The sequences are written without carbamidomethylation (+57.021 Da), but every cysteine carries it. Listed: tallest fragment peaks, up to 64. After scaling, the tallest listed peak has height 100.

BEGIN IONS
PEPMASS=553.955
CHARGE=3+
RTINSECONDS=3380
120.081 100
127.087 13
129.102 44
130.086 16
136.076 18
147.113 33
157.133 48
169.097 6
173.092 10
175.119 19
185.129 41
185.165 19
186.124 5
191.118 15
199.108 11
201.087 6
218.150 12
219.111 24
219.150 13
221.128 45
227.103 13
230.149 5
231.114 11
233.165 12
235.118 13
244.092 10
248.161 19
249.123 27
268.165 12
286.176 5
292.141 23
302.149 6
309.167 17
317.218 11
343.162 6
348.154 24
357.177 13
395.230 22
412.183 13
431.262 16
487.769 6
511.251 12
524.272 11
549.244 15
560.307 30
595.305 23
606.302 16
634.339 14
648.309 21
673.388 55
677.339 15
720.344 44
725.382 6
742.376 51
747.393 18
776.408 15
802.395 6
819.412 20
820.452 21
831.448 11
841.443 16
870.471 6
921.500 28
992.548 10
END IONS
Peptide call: K(carb)HPAENVVFAEFTK
P(correct): 85%
Mods: carbamylation on K1 | Chemical formula: C76H114N20O22 | Explained intensity: 42% | Residues the ladder does not order: K1-H2, P3-E5
Interpreted peaks: 120.08 [immonium F] | 742.38 [y6] | 129.10 [y1-H2O] | 720.34 [b6] | 147.11 [y1] | 348.15 [int(FAE)] | 595.31 [y5] | 292.14 [b2-NH3] | 395.23 [y3] | 819.41 [b7] | 248.16 [y2] | 309.17 [b2] | 841.44 [y7] | 606.30 [b5] | 130.09 [y1-NH3] | 412.18 [int(PAEN)] | 511.25 [int(PAENV)] | 524.27 [y4] | 802.40 [b7-NH3] | 343.16 [int(ENV)] | 230.15 [y2-H2O]

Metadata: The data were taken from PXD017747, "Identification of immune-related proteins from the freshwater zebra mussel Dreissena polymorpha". The specimen is from Dreissena polymorpha. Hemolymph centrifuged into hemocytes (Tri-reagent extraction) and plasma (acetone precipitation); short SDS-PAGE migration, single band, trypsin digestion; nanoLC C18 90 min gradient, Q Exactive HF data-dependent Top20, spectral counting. Cleaved with trypsin. Spectra from Q Exactive HF.